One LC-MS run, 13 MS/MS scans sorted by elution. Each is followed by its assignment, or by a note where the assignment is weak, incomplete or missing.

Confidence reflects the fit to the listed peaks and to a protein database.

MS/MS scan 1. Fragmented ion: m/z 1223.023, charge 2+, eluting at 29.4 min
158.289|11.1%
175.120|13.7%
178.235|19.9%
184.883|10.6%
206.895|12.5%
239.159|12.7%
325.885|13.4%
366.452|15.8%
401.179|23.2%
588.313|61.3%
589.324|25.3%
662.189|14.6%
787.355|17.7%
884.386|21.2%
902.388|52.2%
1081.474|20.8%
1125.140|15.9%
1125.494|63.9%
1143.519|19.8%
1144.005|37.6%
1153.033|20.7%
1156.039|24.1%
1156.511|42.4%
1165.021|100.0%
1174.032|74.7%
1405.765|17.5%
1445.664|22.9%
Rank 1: ERDSGLEDGRES[Phospho]PSFDTPSQR (45%); or ERDSGLEDGRESPS[Phospho]FDTPSQR (40%)
Positional isomers that this scan does not fully resolve.
Organism: Mus musculus
Measured neutral mass: 2444.031 Da
Fragment matches (first sequence):
- 1174.03: prec-H3PO4^2
- 588.31: y5
- 902.39: b8
- 401.18: b3
- 787.36: b7
- 175.12: y1

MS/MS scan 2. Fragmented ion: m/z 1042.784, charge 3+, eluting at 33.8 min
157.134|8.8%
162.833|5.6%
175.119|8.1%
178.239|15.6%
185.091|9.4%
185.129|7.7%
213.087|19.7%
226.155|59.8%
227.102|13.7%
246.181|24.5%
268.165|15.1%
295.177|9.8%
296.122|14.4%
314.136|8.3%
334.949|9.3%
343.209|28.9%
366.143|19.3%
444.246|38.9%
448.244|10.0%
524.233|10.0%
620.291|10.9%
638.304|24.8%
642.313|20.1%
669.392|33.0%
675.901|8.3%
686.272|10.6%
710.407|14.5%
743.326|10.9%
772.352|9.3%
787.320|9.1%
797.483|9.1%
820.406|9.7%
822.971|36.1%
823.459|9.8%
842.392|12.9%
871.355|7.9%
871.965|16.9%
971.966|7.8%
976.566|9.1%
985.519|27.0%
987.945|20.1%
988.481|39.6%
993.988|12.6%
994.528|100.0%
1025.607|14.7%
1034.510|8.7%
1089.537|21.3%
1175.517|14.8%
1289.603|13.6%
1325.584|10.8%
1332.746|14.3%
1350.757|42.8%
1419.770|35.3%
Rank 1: ALT[Phospho]PDSASSGANPESQEDAETPAKEDSDVK (75%); or ALTPDS[Phospho]ASSGANPESQEDAETPAKEDSDVK (5%)
Positional isomers that this scan does not fully resolve.
Measured neutral mass: 3125.330 Da
Fragment matches (first sequence):
- 988.48: y9
- 246.18: y2
- 1089.54: y10
- 987.95: y18^2
- 366.14: b3
- 268.17: b3-H3PO4
- 296.12: internal PES-H2O
- 448.24: y4
- 820.41: y7
- 157.13: a2
- 314.14: internal PES
- 185.13: b2

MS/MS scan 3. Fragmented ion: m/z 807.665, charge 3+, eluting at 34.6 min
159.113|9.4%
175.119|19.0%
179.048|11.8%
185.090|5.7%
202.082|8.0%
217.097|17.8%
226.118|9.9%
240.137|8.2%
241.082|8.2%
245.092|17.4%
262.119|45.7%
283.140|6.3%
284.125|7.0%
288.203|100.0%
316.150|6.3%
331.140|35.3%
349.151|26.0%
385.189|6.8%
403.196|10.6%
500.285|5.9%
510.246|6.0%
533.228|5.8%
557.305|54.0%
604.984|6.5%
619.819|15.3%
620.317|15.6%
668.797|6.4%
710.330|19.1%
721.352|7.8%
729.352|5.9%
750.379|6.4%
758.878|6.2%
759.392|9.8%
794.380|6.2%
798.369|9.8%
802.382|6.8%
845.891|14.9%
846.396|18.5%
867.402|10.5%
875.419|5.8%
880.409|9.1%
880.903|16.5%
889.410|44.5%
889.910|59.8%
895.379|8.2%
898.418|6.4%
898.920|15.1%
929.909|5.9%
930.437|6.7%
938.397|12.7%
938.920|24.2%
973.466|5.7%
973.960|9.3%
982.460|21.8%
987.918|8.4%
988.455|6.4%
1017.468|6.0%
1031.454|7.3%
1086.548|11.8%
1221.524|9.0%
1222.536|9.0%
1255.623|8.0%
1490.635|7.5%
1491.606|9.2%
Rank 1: FNSVSSYSDSRKS[Phospho]S[Phospho]GDGPDLR (40%); or FNSVSSYSDS[Phospho]RKSS[Phospho]GDGPDLR (20%); or FNSVSSYSDS[Phospho]RKS[Phospho]SGDGPDLR (5%)
Positional isomers that this scan does not fully resolve.
Measured neutral mass: 2419.973 Da
Fragment matches (first sequence):
- 288.20: y2
- 557.31: y5
- 262.12: b2
- 331.14: b3-H2O
- 349.15: b3
- 175.12: y1
- 245.09: b2-NH3
- 938.40: y17-H3PO4^2
- 798.37: y8-H3PO4
- 1031.45: y19-H3PO4^2
- 729.35: y7
- 500.29: y4

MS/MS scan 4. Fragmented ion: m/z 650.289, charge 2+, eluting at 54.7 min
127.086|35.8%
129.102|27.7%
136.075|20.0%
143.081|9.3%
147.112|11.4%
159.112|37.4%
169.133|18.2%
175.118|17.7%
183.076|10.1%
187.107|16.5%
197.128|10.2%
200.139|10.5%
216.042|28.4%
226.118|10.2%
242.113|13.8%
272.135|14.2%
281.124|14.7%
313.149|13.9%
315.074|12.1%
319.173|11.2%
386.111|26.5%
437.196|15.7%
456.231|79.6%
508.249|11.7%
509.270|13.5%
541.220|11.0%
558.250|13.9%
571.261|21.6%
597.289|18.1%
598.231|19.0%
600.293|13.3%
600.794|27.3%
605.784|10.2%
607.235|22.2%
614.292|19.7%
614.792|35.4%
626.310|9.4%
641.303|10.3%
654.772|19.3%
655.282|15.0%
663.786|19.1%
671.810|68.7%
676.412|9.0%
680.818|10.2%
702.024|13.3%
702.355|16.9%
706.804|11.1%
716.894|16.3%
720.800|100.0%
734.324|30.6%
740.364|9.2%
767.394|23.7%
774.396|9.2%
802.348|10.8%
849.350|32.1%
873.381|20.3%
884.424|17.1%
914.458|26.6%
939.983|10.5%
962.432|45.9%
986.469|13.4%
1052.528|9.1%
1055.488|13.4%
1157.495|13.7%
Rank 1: AAY[Phospho]FGIYDTAK (90%)
Share of listed intensity explained: 17%
Bond coverage: 5 of 10
Organism: Mus musculus
Measured neutral mass: 1298.563 Da
Fragment matches:
- 216.04: imm. Y(ph)
- 129.10: y1-H2O
- 914.46: y8
- 386.11: b3
- 767.39: y7
- 136.08: imm. Y
- 597.29: y5
- 1157.50: y9
- 147.11: y1
- 200.14: y2-H2O
- 143.08: b2

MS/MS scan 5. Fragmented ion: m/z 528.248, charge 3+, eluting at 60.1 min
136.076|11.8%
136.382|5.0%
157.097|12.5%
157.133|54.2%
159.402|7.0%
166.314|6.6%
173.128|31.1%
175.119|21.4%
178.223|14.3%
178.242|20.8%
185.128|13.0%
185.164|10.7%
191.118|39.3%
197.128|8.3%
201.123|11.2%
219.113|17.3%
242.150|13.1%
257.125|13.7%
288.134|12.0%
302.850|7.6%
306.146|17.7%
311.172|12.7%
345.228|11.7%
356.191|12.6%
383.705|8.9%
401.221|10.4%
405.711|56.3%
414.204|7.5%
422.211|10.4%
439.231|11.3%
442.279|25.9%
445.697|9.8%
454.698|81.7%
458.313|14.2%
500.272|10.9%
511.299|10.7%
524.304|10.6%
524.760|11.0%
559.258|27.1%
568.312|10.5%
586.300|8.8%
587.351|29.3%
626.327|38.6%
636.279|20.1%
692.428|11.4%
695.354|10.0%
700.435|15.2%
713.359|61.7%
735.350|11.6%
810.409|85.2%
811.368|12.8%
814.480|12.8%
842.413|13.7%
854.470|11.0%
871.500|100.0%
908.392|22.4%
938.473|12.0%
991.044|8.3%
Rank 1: AFSIQGAPSDS[Phospho]GPLR (98%)
Share of listed intensity explained: 52%
Bond coverage: 5 of 14
Measured neutral mass: 1581.722 Da
Fragment matches:
- 810.41: y8-H3PO4
- 454.70: y8^2
- 713.36: y7-H3PO4
- 405.71: y8-H3PO4^2
- 191.12: a2
- 626.33: y6-H3PO4
- 173.13: internal SI-CO
- 442.28: y4
- 908.39: y8
- 175.12: y1
- 306.15: b3
- 219.11: b2
- 257.13: internal QGA
- 842.41: b9-NH3
- 242.15: internal IQ
- 288.13: b3-H2O
- 938.47: y10-H3PO4
- 201.12: internal SI
- 511.30: y5-H3PO4
- 401.22: b4-H2O
- 445.70: y8-H2O^2
- 586.30: b6-H2O

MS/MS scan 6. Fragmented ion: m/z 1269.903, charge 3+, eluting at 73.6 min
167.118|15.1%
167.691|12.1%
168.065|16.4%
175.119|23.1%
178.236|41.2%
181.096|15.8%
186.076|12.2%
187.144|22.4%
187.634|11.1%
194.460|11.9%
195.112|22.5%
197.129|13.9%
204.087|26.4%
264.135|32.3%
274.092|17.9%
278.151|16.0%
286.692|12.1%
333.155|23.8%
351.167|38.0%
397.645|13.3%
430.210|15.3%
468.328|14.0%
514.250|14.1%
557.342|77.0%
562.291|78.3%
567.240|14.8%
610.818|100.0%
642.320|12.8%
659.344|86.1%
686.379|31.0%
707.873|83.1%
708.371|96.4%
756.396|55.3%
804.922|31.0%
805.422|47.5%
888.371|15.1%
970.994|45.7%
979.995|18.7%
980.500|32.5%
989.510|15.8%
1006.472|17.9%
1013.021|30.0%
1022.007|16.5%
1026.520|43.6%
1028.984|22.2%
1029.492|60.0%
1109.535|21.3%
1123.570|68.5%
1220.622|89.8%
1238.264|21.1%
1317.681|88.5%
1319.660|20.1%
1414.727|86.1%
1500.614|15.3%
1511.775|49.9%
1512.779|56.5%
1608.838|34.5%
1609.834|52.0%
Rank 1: T[Phospho]LGSQSFNTSDSTMLTPPSS[Phospho]PPPPPPPNEEPATLR (25%); or TLGSQS[Phospho]FNTSDSTMLTPPSS[Phospho]PPPPPPPNEEPATLR (10%); or T[Phospho]LGSQSFNTSDSTMLTPPS[Phospho]SPPPPPPPNEEPATLR (10%); or TLGS[Phospho]QSFNTSDSTMLTPPSS[Phospho]PPPPPPPNEEPATLR (5%)
Positional isomers that this scan does not fully resolve.
Measured neutral mass: 3806.687 Da
Fragment matches (first sequence):
- 610.82: y11^2
- 708.37: y13^2+i
- 1220.62: y11
- 1317.68: y12
- 659.34: y12^2
- 1414.73: y13
- 707.87: y13^2
- 562.29: y10^2
- 557.34: y5
- 1123.57: y10
- 1512.78: y14+i
- 756.40: y14^2
- 1609.83: y15+i
- 1511.78: y14
- 805.42: y15^2+i
- 1026.52: y9
- 1608.84: y15
- 980.50: y19-H3PO4^2+i
- 686.38: y6
- 804.92: y15^2
- 175.12: y1
- 195.11: internal PP
- 1028.98: y19^2
- 980.00: y19-H3PO4^2
- 167.12: internal PP-CO
- 567.24: internal PPNEE
- 197.13: b2-H3PO4

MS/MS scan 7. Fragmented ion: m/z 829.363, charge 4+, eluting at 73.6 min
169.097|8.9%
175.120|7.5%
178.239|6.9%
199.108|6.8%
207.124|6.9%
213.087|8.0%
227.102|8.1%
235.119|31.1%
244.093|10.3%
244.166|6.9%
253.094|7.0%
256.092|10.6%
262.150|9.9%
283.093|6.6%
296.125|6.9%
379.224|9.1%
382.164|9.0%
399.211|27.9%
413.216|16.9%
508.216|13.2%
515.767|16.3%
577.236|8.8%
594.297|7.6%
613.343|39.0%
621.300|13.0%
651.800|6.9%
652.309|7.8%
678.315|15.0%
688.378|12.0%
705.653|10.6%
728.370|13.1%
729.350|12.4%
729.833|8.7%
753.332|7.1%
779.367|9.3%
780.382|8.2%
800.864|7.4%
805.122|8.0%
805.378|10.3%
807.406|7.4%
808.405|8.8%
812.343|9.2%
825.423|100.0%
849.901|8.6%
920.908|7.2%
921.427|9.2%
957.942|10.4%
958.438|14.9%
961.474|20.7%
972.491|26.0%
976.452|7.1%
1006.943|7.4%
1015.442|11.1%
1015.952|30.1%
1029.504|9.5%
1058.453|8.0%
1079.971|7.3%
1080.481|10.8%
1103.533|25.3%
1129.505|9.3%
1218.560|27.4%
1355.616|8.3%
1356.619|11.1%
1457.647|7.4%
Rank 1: ASDPHLGTLS[Phospho]PEDSELETHDMFPDTIHSR (98%)
Share of listed intensity explained: 65%
Bond coverage: 18 of 28
Organism: Mus musculus
Measured neutral mass: 3313.423 Da
Fragment matches:
- 825.42: y7
- 613.34: y5
- 235.12: internal PH
- 399.21: y3
- 1218.56: y10
- 972.49: y8
- 1103.53: y9
- 961.47: b10-H3PO4
- 413.22: y7^2
- 678.32: b7
- 958.44: y16^2+i
- 508.22: b5
- 728.37: y6
- 621.30: b6
- 1356.62: y11+i
- 1015.44: y17^2
- 1080.48: y18^2+i
- 256.09: b3-H2O
- 957.94: y16^2
- 262.15: y2
- 779.37: b8
- 849.90: y14^2
- 1355.62: y11
- 227.10: internal PE
- 213.09: internal DP
- 175.12: y1
- 807.41: y7-H2O
- 1006.94: y17-NH3^2
- 1079.97: y18^2
- 253.09: internal HD
- 207.12: internal PH-CO
- 651.80: b13-H3PO4^2
- 199.11: internal PE-CO

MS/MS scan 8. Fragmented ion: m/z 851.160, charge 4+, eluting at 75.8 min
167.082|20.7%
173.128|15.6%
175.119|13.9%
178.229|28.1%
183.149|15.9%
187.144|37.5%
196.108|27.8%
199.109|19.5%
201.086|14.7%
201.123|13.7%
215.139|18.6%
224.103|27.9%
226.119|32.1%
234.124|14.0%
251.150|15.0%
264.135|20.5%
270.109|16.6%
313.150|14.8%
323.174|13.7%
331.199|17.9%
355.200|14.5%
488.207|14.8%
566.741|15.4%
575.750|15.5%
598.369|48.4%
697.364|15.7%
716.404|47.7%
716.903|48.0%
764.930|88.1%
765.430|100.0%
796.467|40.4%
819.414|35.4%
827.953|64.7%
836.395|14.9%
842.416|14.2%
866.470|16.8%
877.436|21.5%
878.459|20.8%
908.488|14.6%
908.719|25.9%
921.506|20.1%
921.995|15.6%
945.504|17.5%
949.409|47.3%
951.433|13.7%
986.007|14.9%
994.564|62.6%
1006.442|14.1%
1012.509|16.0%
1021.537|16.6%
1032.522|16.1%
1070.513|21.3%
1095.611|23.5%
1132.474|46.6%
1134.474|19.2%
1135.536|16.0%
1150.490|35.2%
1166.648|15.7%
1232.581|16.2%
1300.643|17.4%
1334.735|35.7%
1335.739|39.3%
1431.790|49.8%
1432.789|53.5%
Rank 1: SPGAFDMSGVGGSLAESVGS[Phospho]PPPAATPTPTPPTRK (85%)
Share of listed intensity explained: 56%
Bond coverage: 12 of 34
Organism: Mus musculus
Measured neutral mass: 3400.611 Da
Fragment matches:
- 765.43: y15^2+i
- 764.93: y15^2
- 827.95: y17-H3PO4^2
- 994.56: y9
- 1432.79: y14+i
- 1431.79: y14
- 598.37: y5
- 716.90: y14^2+i
- 716.40: y14^2
- 949.41: b10
- 1132.47: b13-H2O
- 796.47: y7
- 1335.74: y13+i
- 1334.74: y13
- 1150.49: b13
- 226.12: internal PGA
- 224.10: b3-H2O
- 1095.61: y10
- 167.08: b2-H2O
- 1166.65: y11
- 313.15: b4
- 1006.44: b11

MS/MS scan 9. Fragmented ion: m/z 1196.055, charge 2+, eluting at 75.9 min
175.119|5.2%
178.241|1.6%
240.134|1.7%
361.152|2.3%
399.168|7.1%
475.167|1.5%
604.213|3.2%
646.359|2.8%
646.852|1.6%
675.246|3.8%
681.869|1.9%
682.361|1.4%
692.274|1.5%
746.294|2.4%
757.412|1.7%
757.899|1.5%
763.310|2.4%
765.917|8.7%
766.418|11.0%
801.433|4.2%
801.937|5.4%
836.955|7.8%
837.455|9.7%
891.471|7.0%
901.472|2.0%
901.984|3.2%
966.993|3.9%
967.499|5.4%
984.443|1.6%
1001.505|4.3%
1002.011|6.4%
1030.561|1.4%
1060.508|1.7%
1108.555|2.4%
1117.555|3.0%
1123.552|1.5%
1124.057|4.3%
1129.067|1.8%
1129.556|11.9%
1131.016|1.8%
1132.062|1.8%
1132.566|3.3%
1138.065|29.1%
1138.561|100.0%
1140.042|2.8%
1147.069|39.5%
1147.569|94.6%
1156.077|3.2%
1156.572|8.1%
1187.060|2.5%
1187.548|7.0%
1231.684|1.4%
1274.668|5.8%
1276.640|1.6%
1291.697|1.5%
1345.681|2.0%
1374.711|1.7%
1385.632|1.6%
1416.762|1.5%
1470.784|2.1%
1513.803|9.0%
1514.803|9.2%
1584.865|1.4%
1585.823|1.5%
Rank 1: QYS[Phospho]MEAAPAAPFRPSQGFLSR (99%)
Share of listed intensity explained: 53%
Bond coverage: 9 of 20
Organism: Mus musculus
Measured neutral mass: 2390.095 Da
Fragment matches:
- 1147.57: prec-H3PO4^2+i
- 1147.07: prec-H3PO4^2
- 766.42: y14^2+i
- 837.46: y16^2+i
- 1514.80: y14-NH3+i
- 1513.80: y14-NH3
- 765.92: y14^2
- 836.96: y16^2
- 891.47: y8
- 1187.55: prec-NH3^2
- 1002.01: y19-H3PO4^2+i
- 1274.67: y11-NH3
- 967.50: y18^2+i
- 801.94: y15^2+i
- 175.12: y1
- 1001.51: y19-H3PO4^2
- 801.43: y15^2
- 966.99: y18^2
- 1187.06: prec-H2O^2
- 763.31: b7-H3PO4
- 361.15: b3-H3PO4
- 901.47: y17^2
- 681.87: y12^2
- 240.13: internal AAP
- 692.27: b6-H3PO4
- 1291.70: y11

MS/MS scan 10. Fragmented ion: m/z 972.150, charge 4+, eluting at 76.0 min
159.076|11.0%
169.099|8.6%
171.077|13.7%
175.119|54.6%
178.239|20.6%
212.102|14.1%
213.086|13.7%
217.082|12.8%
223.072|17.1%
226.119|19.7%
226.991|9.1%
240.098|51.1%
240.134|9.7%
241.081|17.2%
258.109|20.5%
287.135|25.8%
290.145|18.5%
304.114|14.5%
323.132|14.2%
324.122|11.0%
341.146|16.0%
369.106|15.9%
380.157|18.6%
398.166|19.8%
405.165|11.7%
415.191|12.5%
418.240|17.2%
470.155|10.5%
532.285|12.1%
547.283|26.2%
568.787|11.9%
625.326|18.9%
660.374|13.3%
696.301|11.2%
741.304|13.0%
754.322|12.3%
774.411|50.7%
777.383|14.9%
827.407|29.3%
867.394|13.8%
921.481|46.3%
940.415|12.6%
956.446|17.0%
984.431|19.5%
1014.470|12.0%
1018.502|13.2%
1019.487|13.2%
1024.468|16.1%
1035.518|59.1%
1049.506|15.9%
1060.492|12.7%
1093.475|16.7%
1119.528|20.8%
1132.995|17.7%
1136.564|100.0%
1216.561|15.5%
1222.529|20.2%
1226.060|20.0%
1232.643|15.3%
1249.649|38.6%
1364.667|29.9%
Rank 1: EQTGQMADHLEGLS[Phospho]S[Phospho]DDEETSTDITNFNLEKDR (40%); or EQT[Phospho]GQMADHLEGLSS[Phospho]DDEETSTDITNFNLEKDR (20%); or EQT[Phospho]GQMADHLEGLS[Phospho]SDDEETSTDITNFNLEKDR (20%)
Positional isomers that this scan does not fully resolve.
Organism: Mus musculus
Measured neutral mass: 3884.571 Da
Fragment matches (first sequence):
- 1136.56: y9
- 1035.52: y8
- 175.12: y1
- 240.10: b2-H2O
- 774.41: y6
- 921.48: y7
- 1249.65: y10
- 1364.67: y11
- 827.41: y14^2
- 547.28: y4
- 287.14: internal QTG
- 1119.53: y9-NH3
- 258.11: b2
- 1222.53: b11-H2O
- 398.17: b4-H2O
- 625.33: y10^2
- 290.15: y2
- 418.24: y3
- 241.08: b2-NH3
- 956.45: y16^2
- 1093.48: b10-H2O
- 341.15: b3-H2O
- 304.11: internal STD
- 660.37: y5
- 1018.50: y8-NH3
- 217.08: internal TD
- 415.19: internal QTGQ
- 568.79: y9^2
- 159.08: internal TG

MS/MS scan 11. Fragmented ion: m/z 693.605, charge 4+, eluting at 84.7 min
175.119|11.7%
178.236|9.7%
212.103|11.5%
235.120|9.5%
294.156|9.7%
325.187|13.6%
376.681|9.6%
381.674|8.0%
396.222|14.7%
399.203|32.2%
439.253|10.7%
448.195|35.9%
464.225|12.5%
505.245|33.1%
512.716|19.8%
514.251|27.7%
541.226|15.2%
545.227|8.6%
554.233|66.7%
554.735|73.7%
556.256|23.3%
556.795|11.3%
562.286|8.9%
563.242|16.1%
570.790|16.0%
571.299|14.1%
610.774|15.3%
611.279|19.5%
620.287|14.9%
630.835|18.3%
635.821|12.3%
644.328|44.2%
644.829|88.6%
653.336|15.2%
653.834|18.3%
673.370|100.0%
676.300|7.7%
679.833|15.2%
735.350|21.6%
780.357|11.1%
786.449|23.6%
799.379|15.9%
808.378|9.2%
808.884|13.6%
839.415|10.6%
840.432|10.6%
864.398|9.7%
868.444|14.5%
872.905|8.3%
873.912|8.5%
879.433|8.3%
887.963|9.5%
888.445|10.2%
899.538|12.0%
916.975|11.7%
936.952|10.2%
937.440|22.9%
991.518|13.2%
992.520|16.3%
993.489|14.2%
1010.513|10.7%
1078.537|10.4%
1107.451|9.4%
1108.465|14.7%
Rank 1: VGHFDPVTRS[Phospho]PLTQEQLIPNLAMK (70%); or VGHFDPVTRSPLT[Phospho]QEQLIPNLAMK (10%); or VGHFDPVT[Phospho]RSPLTQEQLIPNLAMK (10%)
Positional isomers that this scan does not fully resolve.
Organism: Mus musculus
Measured neutral mass: 2770.391 Da
Fragment matches (first sequence):
- 673.37: y6
- 786.45: y7
- 556.26: b5
- 735.35: b13-H2O^2
- 992.52: b9-H2O+i
- 799.38: b14-H2O^2
- 396.22: internal PNLA
- 993.49: b17^2
- 808.88: b14^2+i
- 325.19: internal IPN
- 991.52: b9-H2O
- 899.54: y8
- 1010.51: y17^2
- 1078.54: b10-H3PO4
- 936.95: b16^2
- 864.40: b15-NH3^2
- 294.16: b3
- 887.96: b16-H3PO4^2
- 808.38: b14^2
- 872.91: b15^2

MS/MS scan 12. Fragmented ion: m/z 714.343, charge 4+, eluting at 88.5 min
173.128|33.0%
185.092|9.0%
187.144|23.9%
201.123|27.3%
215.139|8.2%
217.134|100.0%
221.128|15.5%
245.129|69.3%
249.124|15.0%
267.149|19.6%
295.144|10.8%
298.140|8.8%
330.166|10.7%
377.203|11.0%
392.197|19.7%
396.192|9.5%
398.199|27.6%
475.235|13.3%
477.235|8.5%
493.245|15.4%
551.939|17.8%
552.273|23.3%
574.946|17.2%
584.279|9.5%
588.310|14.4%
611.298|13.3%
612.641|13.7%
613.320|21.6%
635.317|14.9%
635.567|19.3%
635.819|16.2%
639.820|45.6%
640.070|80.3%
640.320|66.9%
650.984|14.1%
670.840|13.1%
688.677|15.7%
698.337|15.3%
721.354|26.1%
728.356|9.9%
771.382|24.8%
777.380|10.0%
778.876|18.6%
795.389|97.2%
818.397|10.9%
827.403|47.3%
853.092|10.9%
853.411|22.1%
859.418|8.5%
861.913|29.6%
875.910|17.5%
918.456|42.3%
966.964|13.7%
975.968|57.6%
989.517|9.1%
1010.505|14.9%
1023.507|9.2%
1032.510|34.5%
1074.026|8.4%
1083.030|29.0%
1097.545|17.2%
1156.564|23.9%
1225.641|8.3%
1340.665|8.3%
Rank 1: LSPFFTLDLS[Phospho]PTDDKSSKPSSFTEK (99%)
Share of listed intensity explained: 68%
Bond coverage: 12 of 24
Organism: Mus musculus
Measured neutral mass: 2853.343 Da
Fragment matches:
- 217.13: internal PF-CO
- 795.39: y7
- 245.13: internal PF
- 975.97: y18-H3PO4^2
- 827.40: y15^2
- 918.46: y17-H3PO4^2
- 1032.51: y19-H3PO4^2
- 173.13: a2
- 861.91: y16-H3PO4^2
- 1083.03: y20-H3PO4^2
- 398.20: y7^2
- 201.12: b2
- 721.35: internal PFFTLD
- 1156.56: y21-H3PO4^2
- 187.14: internal TL-CO
- 552.27: y15^3+i
- 613.32: y11^2
- 392.20: internal PFF
- 267.15: internal FF-CO
- 778.88: y14^2
- 551.94: y15^3
- 1097.55: y10
- 221.13: internal FT-CO
- 493.25: internal PFFT
- 698.34: y6
- 249.12: internal FT
- 1010.51: y9
- 611.30: y5
- 670.84: y12^2
- 377.20: y3
- 818.40: y15-H2O^2
- 295.14: internal FF
- 330.17: internal TLD
- 777.38: y7-H2O
- 728.36: y13^2
- 396.19: internal FFT
- 185.09: internal SP
- 477.24: internal FTLD
- 1340.67: y12
- 1225.64: y11
- 215.14: internal TL

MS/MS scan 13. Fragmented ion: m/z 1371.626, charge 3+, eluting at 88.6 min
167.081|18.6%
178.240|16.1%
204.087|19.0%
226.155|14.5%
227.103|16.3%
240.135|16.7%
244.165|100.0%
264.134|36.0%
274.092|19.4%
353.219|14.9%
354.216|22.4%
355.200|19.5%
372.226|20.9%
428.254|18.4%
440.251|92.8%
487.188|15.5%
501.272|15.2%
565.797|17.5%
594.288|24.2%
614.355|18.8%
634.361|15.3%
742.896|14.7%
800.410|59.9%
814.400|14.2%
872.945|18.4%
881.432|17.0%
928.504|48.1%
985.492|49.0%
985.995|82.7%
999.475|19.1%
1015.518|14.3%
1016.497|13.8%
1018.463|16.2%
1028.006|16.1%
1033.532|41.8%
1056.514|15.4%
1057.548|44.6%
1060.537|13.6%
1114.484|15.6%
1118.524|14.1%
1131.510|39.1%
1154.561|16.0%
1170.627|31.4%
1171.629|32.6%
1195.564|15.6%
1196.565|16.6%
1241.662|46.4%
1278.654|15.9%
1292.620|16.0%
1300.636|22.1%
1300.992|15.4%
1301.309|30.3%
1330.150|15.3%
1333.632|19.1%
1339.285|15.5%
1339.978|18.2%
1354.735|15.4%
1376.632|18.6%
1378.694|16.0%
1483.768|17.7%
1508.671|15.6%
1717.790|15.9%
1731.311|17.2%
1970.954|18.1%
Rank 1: KLES[Phospho]PPPSTNPFLEDETT[Phospho]PEMEELALEKGELEQPK (65%); or KLES[Phospho]PPPSTNPFLEDET[Phospho]TPEMEELALEKGELEQPK (20%)
Positional isomers that this scan does not fully resolve.
Organism: Mus musculus
Measured neutral mass: 4111.856 Da
Fragment matches (first sequence):
- 244.17: y2
- 440.25: b4-H3PO4
- 986.00: y17^2+i
- 800.41: y7
- 985.49: y17^2
- 928.50: y8
- 1241.66: y11
- 1057.55: y9
- 1033.53: b10-H3PO4
- 1131.51: b10
- 1171.63: y10+i
- 1170.63: y10
- 594.29: internal PPPSTN
- 354.22: y3-H2O
- 372.23: y3
- 355.20: y3-NH3
- 614.36: y5
- 565.80: b11-H3PO4^2
- 1731.31: y30-NH3^2
- 227.10: internal PE
- 1114.48: b10-NH3
- 487.19: internal PEME
- 1354.74: y12
- 634.36: b6-H3PO4
- 501.27: y4
- 353.22: b3-H2O
- 226.16: y2-H2O

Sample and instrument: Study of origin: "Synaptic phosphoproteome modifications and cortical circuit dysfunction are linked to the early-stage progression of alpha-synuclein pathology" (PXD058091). Organism(s): Mus musculus. Protease: trypsin. Setup: Orbitrap Fusion Lumos, HCD.